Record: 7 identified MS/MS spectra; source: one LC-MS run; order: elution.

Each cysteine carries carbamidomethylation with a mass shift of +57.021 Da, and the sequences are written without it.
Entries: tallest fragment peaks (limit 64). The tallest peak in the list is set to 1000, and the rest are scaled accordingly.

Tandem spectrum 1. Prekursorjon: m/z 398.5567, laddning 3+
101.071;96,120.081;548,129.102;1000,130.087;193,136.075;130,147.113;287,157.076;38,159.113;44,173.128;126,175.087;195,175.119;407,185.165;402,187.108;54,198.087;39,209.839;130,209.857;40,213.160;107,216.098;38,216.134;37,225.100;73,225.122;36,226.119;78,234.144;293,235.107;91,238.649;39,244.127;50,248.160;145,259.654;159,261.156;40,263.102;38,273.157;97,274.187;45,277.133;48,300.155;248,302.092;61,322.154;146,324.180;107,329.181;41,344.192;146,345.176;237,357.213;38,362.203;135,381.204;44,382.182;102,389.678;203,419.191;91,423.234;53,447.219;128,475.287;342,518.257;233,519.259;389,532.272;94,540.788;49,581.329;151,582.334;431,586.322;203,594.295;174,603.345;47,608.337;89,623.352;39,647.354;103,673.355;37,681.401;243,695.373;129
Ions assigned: y1 +K (147.113); y4++ +FNL (261.156); y5 +S (608.337); y9++ (540.788); b5 (586.322); b6 +S (673.355); y1-H2O (129.102); y1-NH3 (130.087); y3-NH3 (357.213); y9-NH3++ (532.272); imm. F (120.081)
Interpretation: IDPFISFNLK
Match confidence: probable
PTMs: none
Molecular formula: C58H88N12O15
Matched intensity: 27%

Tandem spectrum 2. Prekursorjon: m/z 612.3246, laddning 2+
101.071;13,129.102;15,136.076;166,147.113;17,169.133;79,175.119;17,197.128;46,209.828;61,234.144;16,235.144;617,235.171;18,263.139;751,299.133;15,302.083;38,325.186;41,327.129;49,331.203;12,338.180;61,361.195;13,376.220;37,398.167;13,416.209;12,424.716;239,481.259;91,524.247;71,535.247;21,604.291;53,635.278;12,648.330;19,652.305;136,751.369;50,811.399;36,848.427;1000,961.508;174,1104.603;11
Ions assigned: y1 +R (175.119); y2 +Y (338.180); y4 +GE (524.247); y5 +Q (652.305); y6 +V (751.369); y7 +P (848.427); y7++ (424.716); y8 +I (961.508); y8++ (481.259); b2 +YV (263.139); b3 +I (376.220); y5-NH3 (635.278); a2 (235.144); internal PV-CO (169.133); internal PV (197.128); internal PVQ (325.186); imm. Q (101.071); imm. Y (136.076)
Interpretation: YVIPVQGEYR
Match confidence: secure
PTMs: none
Molecular formula: C57H86N14O16
Matched intensity: 90%

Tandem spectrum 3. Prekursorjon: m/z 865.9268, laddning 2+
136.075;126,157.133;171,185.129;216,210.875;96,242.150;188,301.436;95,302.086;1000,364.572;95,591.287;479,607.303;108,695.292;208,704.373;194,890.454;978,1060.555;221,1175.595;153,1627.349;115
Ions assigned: y6 (591.287); y7 +I (704.373); y8 +W (890.454); y10 +GI (1060.555); y11 +D (1175.595); b2 +AI (185.129); a2 (157.133)
Interpretation: AIENGADGIWISNTGGR
Match confidence: probable
PTMs: none
Molecular formula: C73H115N23O26
Matched intensity: 54%

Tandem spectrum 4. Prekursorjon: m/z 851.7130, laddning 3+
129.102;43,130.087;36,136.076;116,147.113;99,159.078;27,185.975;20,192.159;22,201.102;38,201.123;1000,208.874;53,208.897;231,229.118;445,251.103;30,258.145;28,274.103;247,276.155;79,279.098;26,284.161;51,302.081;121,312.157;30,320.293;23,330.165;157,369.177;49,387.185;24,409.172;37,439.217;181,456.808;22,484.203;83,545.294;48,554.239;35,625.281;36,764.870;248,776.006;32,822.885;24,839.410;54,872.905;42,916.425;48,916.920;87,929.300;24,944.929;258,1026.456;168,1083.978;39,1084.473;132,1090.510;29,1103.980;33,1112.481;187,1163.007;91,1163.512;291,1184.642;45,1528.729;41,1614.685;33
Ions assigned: y1 +K (147.113); y2 +E (276.155); y3 +Y (439.217); y4 +D (554.239); y5 +A (625.281); y7 +TI (839.410); y13 (1528.729); y13++ (764.870); y15++ +TD (872.905); y16++ +S (916.425); y17++ +G (944.929); y18++ +Y (1026.456); y19++ +D (1083.978); y20++ +G (1112.481); y21++ +T (1163.007); b2 +DL (229.118); b3 +T (330.165); b4 +G (387.185); y1-H2O (129.102); y1-NH3 (130.087); y2-H2O (258.145); y20-NH3++ (1103.980); b3-H2O (312.157); b4-H2O (369.177); b5-H2O (484.203); a2 (201.123); internal TG (159.078); internal DY-CO (251.103); internal TGD (274.103); internal DY (279.098); internal YGST (409.172); imm. Y (136.076); y16++ isotope (916.920)
Interpretation: DLTGDYGSTDPYRTGDTIADYEK
Match confidence: secure
PTMs: none
Molecular formula: C109H161N27O44
Matched intensity: 77%

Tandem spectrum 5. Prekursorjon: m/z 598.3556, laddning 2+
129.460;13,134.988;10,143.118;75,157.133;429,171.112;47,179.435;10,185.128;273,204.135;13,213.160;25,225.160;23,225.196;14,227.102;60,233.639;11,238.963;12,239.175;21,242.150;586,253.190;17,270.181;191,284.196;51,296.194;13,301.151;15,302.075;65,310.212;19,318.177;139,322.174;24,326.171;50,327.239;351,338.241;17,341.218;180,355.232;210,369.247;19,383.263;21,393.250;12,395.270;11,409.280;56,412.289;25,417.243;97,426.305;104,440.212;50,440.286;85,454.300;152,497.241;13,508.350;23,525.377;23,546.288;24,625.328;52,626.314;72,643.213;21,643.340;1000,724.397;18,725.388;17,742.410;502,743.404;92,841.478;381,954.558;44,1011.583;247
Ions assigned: y2 +GK (204.135); y3 +N (318.177); y4 +V (417.243); y5 +E (546.288); y6 +P (643.340); y6++ (322.174); y7 +V (742.410); y8 +V (841.478); y9 +L (954.558); y10 +G (1011.583); b2 +AL (185.128); b3 +G (242.150); b4 +L (355.232); b5 +V (454.300); y3-NH3 (301.151); y6-H2O (625.328); y6-NH3 (626.314); y7-H2O (724.397); y7-NH3 (725.388); a2 (157.133); a4 (327.239); a5 (426.305); internal LG-CO (143.118); internal LG (171.112); internal LV (213.160); internal PE (227.102); internal GLV (270.181); internal LGL (284.196); internal VVP (296.194); internal VPE (326.171); internal GLVV (369.247); internal LGLV (383.263); internal LVVP (409.280); internal PEVN (440.212)
Interpretation: ALGLVVPEVNGK
Match confidence: secure
PTMs: none
Molecular formula: C54H94N14O16
Matched intensity: 88%

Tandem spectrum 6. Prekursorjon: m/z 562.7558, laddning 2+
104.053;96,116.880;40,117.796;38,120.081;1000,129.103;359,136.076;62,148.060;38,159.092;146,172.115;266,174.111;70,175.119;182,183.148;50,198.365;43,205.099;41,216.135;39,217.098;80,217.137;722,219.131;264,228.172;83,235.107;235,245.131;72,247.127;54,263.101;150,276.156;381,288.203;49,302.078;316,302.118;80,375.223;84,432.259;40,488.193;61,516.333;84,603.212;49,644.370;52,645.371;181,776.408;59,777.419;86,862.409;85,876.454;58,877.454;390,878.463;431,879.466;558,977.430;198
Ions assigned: y1 +E (148.060); y2 +K (276.156); y3 +V (375.223); y6 +DWW (862.409); y7 +D (977.430); b2 +FD (263.101); a2 (235.107); internal DWW (488.193); imm. F (120.081); imm. W (159.092)
Interpretation: FDDWWVKE
Match confidence: secure
PTMs: none
Molecular formula: C55H69N11O15
Matched intensity: 32%

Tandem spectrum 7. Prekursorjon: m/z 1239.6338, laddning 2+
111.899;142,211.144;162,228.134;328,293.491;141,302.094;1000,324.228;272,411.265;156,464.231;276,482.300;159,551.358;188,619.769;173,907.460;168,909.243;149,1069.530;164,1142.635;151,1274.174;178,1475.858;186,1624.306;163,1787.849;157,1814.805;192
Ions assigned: y4 (464.231); y9 (907.460); y18 (1814.805); y21++ +PII (1069.530); b2 +LN (228.134); b5 +IPI (551.358); internal IPI (324.228); internal PIISA (482.300)
Interpretation: LNIPIISAGM(ox)DTVTESATAIAM(ox)AR
Match confidence: probable
PTMs: oxidation on M10 and oxidation on M22
Molecular formula: C104H180N28O37S2
Matched intensity: 39%

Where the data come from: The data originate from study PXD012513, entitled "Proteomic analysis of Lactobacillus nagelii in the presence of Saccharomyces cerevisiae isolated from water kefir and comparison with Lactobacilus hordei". Cultures TCA-precipitated, acetone washed, urea lysis with glass-bead disruption, DTT reduction, chloroacetamide alkylation, trypsin digestion, C18 desalting; nanoLC C18 120 min gradient on Q Exactive HF, data-dependent HCD, label-free. Sample conditions: organism: Liquorilactobacillus hordei; strain: TMW 1.1822; material: whole culture cells; treatment: none (single culture); time: 10 hour; medium: water kefir medium. Digestion: trypsin. MS2 spectra: HCD, acquired on Q Exactive HF.